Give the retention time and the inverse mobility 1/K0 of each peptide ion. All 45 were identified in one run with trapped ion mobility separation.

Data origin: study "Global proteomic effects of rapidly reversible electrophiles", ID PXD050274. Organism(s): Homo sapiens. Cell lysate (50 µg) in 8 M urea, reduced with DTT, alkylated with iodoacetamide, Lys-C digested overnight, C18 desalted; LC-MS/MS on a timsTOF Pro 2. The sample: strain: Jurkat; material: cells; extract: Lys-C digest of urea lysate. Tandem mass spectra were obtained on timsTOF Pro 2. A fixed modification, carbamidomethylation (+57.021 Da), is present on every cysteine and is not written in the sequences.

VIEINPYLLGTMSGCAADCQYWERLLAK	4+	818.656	49.8	1.014
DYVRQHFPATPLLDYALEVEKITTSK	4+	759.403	47.8	1.004
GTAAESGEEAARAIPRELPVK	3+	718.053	29.3	0.942
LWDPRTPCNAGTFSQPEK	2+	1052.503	29.3	1.159
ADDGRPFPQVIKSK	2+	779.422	23.6	1.001
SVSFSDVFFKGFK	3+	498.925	41.8	0.768
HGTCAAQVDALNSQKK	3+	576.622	16.8	0.856
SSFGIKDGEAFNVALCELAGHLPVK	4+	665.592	46.2	0.841
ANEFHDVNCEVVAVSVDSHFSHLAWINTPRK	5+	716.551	37.8	0.931
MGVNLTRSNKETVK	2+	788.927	18.9	1.046
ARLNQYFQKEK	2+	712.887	20.3	0.950
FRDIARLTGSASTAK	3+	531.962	22.6	0.850
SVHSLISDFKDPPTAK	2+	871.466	28.6	1.099
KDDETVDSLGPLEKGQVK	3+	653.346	26.0	0.912
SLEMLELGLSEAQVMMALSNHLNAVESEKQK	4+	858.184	53.3	1.041
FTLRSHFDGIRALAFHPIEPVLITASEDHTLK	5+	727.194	40.2	0.988
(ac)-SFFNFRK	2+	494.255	36.9	0.798
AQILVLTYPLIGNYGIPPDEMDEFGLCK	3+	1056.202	53.0	1.052
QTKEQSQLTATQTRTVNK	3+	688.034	16.0	0.893
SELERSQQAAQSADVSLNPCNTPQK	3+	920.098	25.5	1.043
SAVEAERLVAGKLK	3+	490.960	26.3	0.778
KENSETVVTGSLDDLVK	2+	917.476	33.0	1.084
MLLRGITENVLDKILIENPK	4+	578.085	43.9	0.803
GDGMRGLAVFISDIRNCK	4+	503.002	39.9	0.775
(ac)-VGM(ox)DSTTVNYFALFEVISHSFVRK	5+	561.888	49.1	0.791
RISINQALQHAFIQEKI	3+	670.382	36.2	0.931
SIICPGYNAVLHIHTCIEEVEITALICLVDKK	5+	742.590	52.3	0.981
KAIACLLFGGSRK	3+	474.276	28.9	0.764
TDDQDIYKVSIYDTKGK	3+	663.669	27.0	0.900
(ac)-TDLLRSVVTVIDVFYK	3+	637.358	56.7	0.862
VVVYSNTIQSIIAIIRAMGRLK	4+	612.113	56.0	0.829
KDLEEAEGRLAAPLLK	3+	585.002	30.1	0.881
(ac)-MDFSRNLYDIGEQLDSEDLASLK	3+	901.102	51.5	1.080
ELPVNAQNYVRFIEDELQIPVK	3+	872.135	51.3	1.030
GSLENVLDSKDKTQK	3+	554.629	22.6	0.795
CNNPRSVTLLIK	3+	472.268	27.8	0.776
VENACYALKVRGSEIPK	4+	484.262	25.4	0.824
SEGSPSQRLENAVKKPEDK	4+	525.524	20.3	0.763
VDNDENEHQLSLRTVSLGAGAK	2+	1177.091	27.8	1.203
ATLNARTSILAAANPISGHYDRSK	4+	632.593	29.5	0.851
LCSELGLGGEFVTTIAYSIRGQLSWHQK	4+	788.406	51.5	0.980
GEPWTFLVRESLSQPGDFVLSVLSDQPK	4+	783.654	56.5	0.975
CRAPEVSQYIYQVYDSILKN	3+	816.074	47.3	0.919
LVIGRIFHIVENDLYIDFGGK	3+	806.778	50.2	0.949
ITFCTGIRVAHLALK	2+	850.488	33.6	1.122